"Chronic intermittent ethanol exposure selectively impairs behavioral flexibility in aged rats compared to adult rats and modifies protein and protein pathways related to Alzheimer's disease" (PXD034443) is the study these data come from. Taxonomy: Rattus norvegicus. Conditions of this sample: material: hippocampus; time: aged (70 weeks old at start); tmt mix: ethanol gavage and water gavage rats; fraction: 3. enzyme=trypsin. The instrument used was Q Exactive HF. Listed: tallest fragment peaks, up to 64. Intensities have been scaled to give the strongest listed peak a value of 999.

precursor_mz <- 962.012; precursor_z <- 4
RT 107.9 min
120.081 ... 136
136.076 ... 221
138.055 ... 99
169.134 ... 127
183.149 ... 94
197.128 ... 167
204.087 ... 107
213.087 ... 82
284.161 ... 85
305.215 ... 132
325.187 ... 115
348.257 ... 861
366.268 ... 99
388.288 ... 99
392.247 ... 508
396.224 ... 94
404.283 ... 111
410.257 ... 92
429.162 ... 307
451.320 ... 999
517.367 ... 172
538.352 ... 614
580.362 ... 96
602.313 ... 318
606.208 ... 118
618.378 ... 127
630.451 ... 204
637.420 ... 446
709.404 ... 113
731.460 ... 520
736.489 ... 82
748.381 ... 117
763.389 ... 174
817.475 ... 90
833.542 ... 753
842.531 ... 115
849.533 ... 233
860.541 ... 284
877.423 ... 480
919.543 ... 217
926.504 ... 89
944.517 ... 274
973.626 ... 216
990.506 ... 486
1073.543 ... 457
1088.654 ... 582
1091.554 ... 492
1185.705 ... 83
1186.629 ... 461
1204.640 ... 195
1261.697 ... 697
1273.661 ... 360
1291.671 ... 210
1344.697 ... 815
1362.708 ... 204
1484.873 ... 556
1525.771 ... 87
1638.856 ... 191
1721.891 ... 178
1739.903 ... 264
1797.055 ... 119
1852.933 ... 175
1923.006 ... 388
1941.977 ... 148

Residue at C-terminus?
K (lysine).

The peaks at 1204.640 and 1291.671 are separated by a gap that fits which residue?
Gap 87.031: serine (S), residue mass 87.032.

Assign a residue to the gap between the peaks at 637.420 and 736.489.
Gap: 99.069 | Match: valine (V) | Residue mass: 99.068

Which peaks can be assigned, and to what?
ion	m/z
imm. Y	136.076
int. PV-CO	169.134
int. PV	197.128
int. PD	213.087
intact tag	305.215
int. PDTD	429.162
y1+	451.320
y2+	538.352
y3+	637.420
y4+	736.489
b5+	748.381
y5+	833.542
b6+	877.423
b7+	990.506
b8-H2O+	1073.543
b8+	1091.554
b9-H2O+	1186.629
b9+	1204.640
y9+	1261.697
b10-H2O+	1273.661
b10+	1291.671
b11-H2O+	1344.697
b11+	1362.708
b12+	1525.771
b13+	1638.856
b14-H2O+	1721.891
b14+	1739.903
b15-H2O+	1852.933
precursor++	1923.006
b16+	1941.977

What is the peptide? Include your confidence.
(tmtpro)-GGVDDEITLSAYITMALLESSLPDTDPVVSK(tmtpro), 99%

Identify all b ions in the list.
b5, b6, b7, b8, b9, b10, b11, b12, b13, b14 and b16.